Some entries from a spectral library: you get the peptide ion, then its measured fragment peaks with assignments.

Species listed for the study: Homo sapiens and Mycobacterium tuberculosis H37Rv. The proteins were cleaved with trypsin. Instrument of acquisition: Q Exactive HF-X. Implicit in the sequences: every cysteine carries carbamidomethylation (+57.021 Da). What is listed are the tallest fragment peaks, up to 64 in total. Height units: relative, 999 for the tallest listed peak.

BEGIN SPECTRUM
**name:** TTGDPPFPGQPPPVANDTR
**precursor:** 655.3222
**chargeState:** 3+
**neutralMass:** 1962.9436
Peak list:
966.498 : 999 "y9"
483.753 : 876 "y9 2+"
276.166 : 824 "y2"
772.394 : 808 "y7"
435.226 : 774 "y8 2+"
869.446 : 703 "y8"
716.324 : 664 "b7"
283.140 : 518 "internal-PGQ"
998.456 : 455 "b10"
624.313 : 334 "internal-PPFPGQ"
795.407 : 256 "y15 2+"
878.436 : 249
691.341 : 242
342.181 : 230 "internal-PPF"
203.102 : 218 "b2"
172.108 : 212
133.061 : 197
953.458 : 187
126.055 : 177
386.700 : 175 "y7 2+"
175.108 : 174 "a2"
243.108 : 173
129.102 : 167
594.287 : 156 "internal-PPVAND"
190.082 : 154
576.273 : 152 "y5"
870.460 : 149
120.081 : 145 "immonium F"
173.055 : 143 "internal-GD"
375.150 : 137 "b4"
101.071 : 130 "immonium Q"
195.113 : 126 "internal-PP"
657.284 : 125
212.139 : 112
513.282 : 111
698.312 : 103 "b7-H2O"
779.368 : 102
889.460 : 101
991.518 : 96
130.086 : 94
675.341 : 87 "y6"
1248.627 : 85 "y12"
301.114 : 76 "internal-AND"
1120.559 : 72
175.119 : 68 "y1"
274.187 : 68
167.118 : 66 "internal-PP-CO"
155.081 : 66 "internal-PG"
755.349 : 66
314.185 : 62
952.454 : 61
680.305 : 58
255.144 : 58
472.205 : 57 "b5"
569.255 : 56 "b6"
157.097 : 54
185.092 : 53 "b2-H2O"
496.257 : 53 "internal-PPFPG"
616.310 : 52 "y12-NH3 2+"
596.319 : 52
356.192 : 52
357.140 : 51 "b4-H2O"
243.132 : 51
102.055 : 48
END SPECTRUM
Probability correct: 0.99

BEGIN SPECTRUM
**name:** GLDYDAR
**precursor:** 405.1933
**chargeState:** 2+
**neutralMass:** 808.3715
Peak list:
143.118 : 999 "a2"
246.156 : 641 "y2"
639.273 : 494 "y5"
120.081 : 297
175.119 : 213 "y1"
171.113 : 194 "b2"
136.076 : 181 "immonium Y"
524.246 : 170 "y4"
116.071 : 143
110.072 : 112
187.145 : 111
361.184 : 94 "y3"
565.274 : 83
129.102 : 80
161.092 : 73
143.082 : 72
386.214 : 71
251.102 : 64 "internal-DY-CO"
104.053 : 59
147.113 : 55
712.345 : 55
189.087 : 54
595.311 : 53
158.093 : 51 "y1-NH3"
215.139 : 46
229.129 : 44 "y2-NH3"
171.077 : 42
102.055 : 41
133.061 : 40
112.087 : 39 "immonium R-NH3"
139.050 : 37
551.292 : 36
207.113 : 36
115.087 : 34
130.086 : 32
251.122 : 32
344.153 : 32 "y3-NH3"
621.261 : 31 "y5-H2O"
286.140 : 31 "b3"
799.379 : 31
394.125 : 30 "internal-DYD"
190.082 : 29
247.109 : 29
703.320 : 29
174.060 : 29
229.118 : 28 "internal-LD"
355.540 : 28
622.341 : 27
531.316 : 27
147.076 : 27
264.133 : 27
239.159 : 26
426.246 : 26
387.724 : 25
262.151 : 24
316.149 : 24
159.076 : 23
312.192 : 23
622.250 : 22 "y5-NH3"
353.179 : 22
279.098 : 22 "internal-DY"
239.116 : 21
607.376 : 21
222.901 : 21
END SPECTRUM
Probability correct: 0.99

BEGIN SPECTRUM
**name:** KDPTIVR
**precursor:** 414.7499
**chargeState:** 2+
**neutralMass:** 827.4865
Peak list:
585.374 : 999 "y5"
129.103 : 697
344.977 : 683
700.401 : 286 "y6"
175.120 : 219 "y1"
226.119 : 204 "b2-H2O"
521.256 : 182
512.743 : 141
199.109 : 136
293.190 : 134 "y5 2+"
110.072 : 126
227.103 : 120 "b2-NH3"
244.130 : 114 "b2"
136.076 : 107
488.319 : 106 "y4"
147.113 : 106
215.140 : 104
603.311 : 102
157.061 : 96
209.092 : 92
406.241 : 85 "precursor-NH3 2+"
320.885 : 83
158.093 : 80 "y1-NH3"
108.081 : 76
246.156 : 76
201.123 : 74
345.225 : 68
254.150 : 67
120.081 : 64
200.505 : 63
123.092 : 62
378.864 : 62
182.081 : 61
131.082 : 61
396.834 : 60
732.351 : 60
636.699 : 59
144.073 : 58
429.477 : 57
300.851 : 57
217.051 : 56
148.797 : 56
244.166 : 55
104.054 : 55
370.860 : 54
213.241 : 53
129.098 : 53
END SPECTRUM
Probability correct: 0.95

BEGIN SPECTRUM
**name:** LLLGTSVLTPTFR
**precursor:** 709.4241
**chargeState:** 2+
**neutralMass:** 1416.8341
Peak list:
1078.590 : 999 "y10"
227.176 : 926 "b2"
199.181 : 860 "a2"
734.421 : 749 "y6"
1191.673 : 654 "y11"
920.521 : 604 "y8"
621.336 : 404 "y5"
520.289 : 401 "y4"
833.490 : 346 "y7"
1021.566 : 294 "y9"
136.076 : 192
503.261 : 141 "y4-NH3"
1060.579 : 138 "y10-H2O"
129.103 : 114
120.081 : 112 "immonium F"
175.119 : 110 "y1"
1173.664 : 93 "y11-H2O"
587.337 : 91 "y11-H2O 2+"
272.161 : 89 "internal-LGT"
284.197 : 87 "internal-LLG"
367.234 : 80
440.251 : 79
553.337 : 74
254.150 : 69 "internal-LGT-H2O"
171.113 : 58 "internal-LG"
133.061 : 58
341.181 : 57
502.280 : 55 "y4-H2O"
577.313 : 54
1147.653 : 47
270.145 : 44
110.072 : 44
385.245 : 44 "internal-LLGT"
141.102 : 43
327.167 : 41
1115.541 : 40
159.092 : 40
295.238 : 39
130.066 : 39
169.134 : 38
102.056 : 38
422.239 : 37
530.797 : 37 "y10-H2O 2+"
286.155 : 37
252.134 : 36
690.401 : 35
181.097 : 35
1043.565 : 35
412.254 : 35
614.312 : 35
567.353 : 34 "b6-H2O"
227.104 : 33
508.077 : 33
395.267 : 32
458.259 : 32
587.243 : 32
340.261 : 32 "b3"
431.909 : 32
244.165 : 32
323.282 : 32
163.327 : 32
185.128 : 30
413.722 : 30
359.500 : 29
END SPECTRUM
Probability correct: 0.99